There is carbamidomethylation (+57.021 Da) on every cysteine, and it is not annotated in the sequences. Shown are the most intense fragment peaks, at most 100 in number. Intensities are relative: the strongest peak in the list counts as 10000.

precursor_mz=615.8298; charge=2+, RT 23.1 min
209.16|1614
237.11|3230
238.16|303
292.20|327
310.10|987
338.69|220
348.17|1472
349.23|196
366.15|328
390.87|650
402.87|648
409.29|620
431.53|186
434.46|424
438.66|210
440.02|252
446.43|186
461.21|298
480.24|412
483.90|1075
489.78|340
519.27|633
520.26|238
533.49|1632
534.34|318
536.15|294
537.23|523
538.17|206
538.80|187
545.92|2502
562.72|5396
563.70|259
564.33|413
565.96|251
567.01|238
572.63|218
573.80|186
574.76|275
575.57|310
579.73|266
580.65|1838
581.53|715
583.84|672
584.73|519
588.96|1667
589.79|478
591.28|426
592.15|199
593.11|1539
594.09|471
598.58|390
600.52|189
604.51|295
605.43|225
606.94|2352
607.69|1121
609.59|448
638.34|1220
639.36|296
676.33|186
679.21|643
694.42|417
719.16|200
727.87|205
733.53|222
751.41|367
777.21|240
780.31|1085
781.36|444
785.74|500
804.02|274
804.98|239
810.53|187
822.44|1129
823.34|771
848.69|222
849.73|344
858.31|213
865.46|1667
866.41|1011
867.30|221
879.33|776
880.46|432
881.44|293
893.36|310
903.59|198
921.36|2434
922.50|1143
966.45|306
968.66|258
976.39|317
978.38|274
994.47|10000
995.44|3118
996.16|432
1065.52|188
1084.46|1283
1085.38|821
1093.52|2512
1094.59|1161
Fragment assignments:
310.10	y2 +YK
409.29	y3 +V
537.23	y4 +Q
638.34	y5 +T
751.41	y6 +I
865.46	y7 +N
994.47	y8 +E
1093.52	y9 +V
237.11	b2 +HV
366.15	b3 +E
480.24	b4 +N
593.11	b5 +I
694.42	b6 +T
822.44	b7 +Q
921.36	b8 +V
1084.46	b9 +Y
292.20	y2-H2O
519.27	y4-H2O
348.17	b3-H2O
676.33	b6-H2O
209.16	a2
606.94	precursor-H2O(2+)
538.17	y4+i
594.09	b5+i
639.36	y5+i
823.34	b7+i
866.41	y7+i
922.50	b8+i
995.44	y8+i
1085.38	b9+i
1094.59	y9+i
Best hit: HVENITQVYK
Estimated confidence: 0.99
Could also be: nothing close
Modified residues: none
Molecular formula: C55H87N15O17
Share of listed intensity explained: 55%
Cleavages seen: 9 of 9
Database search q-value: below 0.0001
Observed mass: 1229.645 Da
Order not shown by the fragments: none

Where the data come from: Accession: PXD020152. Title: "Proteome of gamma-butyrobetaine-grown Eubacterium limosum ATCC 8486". Organism(s): Eubacterium limosum. Experimental condition: strain: ATCC 8486; genome: CP019962.1; material: cells; treatment: gamma-butyrobetaine as growth substrate; dose: 50 mM; medium: defined anaerobic low salt medium. Enzyme: trypsin. These spectra were measured on Orbitrap Fusion. Expect fragment mass errors of up to 0.5 m/z.